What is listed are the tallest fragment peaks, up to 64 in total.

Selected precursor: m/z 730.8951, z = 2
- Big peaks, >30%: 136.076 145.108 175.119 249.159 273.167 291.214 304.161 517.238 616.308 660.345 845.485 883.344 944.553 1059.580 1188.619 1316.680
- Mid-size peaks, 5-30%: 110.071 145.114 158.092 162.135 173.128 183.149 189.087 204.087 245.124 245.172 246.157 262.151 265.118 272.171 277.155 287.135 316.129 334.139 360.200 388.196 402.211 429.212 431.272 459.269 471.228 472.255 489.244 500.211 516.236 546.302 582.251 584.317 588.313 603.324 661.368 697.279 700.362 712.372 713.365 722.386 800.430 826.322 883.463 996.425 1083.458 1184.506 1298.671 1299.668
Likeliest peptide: [+144.1021]-QEDVIATANLSR [very high]
PTMs: an iTRAQ 4-plex tag on the N-terminus | Calculated monoisotopic mass: 1459.7753 Da | Error: +0.3 ppm | Intensity explained: 44% | Cleavages seen: 7 of 11 | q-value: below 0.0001 | Neutral mass: 1459.776 Da
Peaks accounted for: [(145.108, "intact tag"), (158.092, "y1-NH3"), (175.119, "y1"), (245.124, "y2-NH3"), (245.172, "a1"), (262.151, "y2"), (273.167, "b1"), (287.135, "internal-TAN"), (402.211, "b2"), (472.255, "y4-NH3"), (489.244, "a3"), (500.211, "b3-NH3"), (517.238, "b3"), (588.313, "a4"), (616.308, "b4"), (661.368, "y6"), (722.386, "p-NH3 2+"), (800.430, "b6"), (845.485, "y8"), (883.463, "b7-H2O"), (944.553, "y9"), (1059.580, "y10"), (1188.619, "y11")]

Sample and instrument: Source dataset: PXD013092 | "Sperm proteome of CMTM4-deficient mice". The sample comes from Mus musculus. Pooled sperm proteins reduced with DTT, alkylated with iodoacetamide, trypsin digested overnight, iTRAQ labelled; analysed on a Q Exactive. The sample: material: sperm; itraq mix: Cmtm4 knockout and wild type. Proteins were digested with trypsin. The data come from Q Exactive.